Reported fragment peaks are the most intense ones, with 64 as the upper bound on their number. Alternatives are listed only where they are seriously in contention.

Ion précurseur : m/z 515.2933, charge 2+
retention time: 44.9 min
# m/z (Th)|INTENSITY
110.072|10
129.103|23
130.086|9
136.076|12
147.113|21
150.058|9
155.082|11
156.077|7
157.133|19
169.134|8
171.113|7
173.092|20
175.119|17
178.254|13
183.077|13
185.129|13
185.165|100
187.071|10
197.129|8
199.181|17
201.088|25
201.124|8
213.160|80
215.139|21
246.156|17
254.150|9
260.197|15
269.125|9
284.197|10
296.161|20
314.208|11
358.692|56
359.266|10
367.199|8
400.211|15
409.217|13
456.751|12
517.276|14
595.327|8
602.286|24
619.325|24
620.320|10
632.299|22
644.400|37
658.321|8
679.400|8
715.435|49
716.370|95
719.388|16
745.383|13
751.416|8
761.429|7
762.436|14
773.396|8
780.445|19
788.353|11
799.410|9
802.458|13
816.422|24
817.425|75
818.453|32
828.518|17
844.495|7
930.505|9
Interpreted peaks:
y1	147.11
y6	619.33
y7	716.37
y7^2+	358.69
y8	817.43
y8^2+	409.22
y9	930.51
b2	213.16
b3	314.21
y1-18	129.10
y1-17	130.09
y8-18	799.41
y8-18^2+	400.21
y9-18^2+	456.75
a2	185.17
int PG	155.08
int LG	171.11
int LT-18	197.13
int LT	215.14
int PGN	269.13
Best candidate: VLTPGNLGMK (prob. 99%)
Mods: none | Formula: C45H80N12O13S | Theoretical neutral mass: 1028.5689 Da | Share of listed intensity explained: 48% | Bonds covered: 5 of 9 | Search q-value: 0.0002 | Observed mass: 1028.572 Da | Residues whose order the peaks leave open: G5-M9

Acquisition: Organism(s): Moorella thermoacetica ATCC 39073. Sample conditions: strain: ATCC 39073. The proteins were cleaved with trypsin. Mass spectrometer Orbitrap Fusion Lumos, fragmentation HCD.